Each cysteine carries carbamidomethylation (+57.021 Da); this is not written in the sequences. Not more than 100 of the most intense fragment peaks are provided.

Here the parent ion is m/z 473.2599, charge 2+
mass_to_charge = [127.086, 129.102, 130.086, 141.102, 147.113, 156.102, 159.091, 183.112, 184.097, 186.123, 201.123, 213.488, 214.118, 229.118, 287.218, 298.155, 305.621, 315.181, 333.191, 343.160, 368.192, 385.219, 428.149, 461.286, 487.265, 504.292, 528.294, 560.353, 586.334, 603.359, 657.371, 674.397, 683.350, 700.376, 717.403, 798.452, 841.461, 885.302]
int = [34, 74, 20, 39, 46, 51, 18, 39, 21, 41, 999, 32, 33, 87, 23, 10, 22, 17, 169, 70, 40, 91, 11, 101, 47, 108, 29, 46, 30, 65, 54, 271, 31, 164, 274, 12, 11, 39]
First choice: DINVK[Carbamyl]WK [very likely, 90%]
Mods: carbamylation on K5 | Calculated monoisotopic mass: 944.5080 Da | Error: -2.9 ppm | Intensity explained: 72% | Backbone bonds with an ion: 5 of 6 | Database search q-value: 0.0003 | Precursor neutral mass: 944.505 Da
Assignments: y1 147.113, y2 333.191, y3 504.292, y4 603.359, y5 717.403, b2 229.118, b3 343.160, y1-H2O 129.102, y1-NH3 130.086, y2-H2O 315.181, y3-NH3 487.265, y4-NH3 586.334, y5-NH3 700.376, a2 201.123, NV-CO internal 186.123, NV internal 214.118, NVK[Carbamyl] internal 385.219, immonium W 159.091

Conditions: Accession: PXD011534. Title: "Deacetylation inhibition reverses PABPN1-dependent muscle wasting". The sample originates from Mus musculus. Experimental condition: genotype: PABPN1 knockdown (shRNA); extract: acetyl-lysine peptide enrichment. The enzyme used for digestion was trypsin. The mass spectrometer was Q Exactive.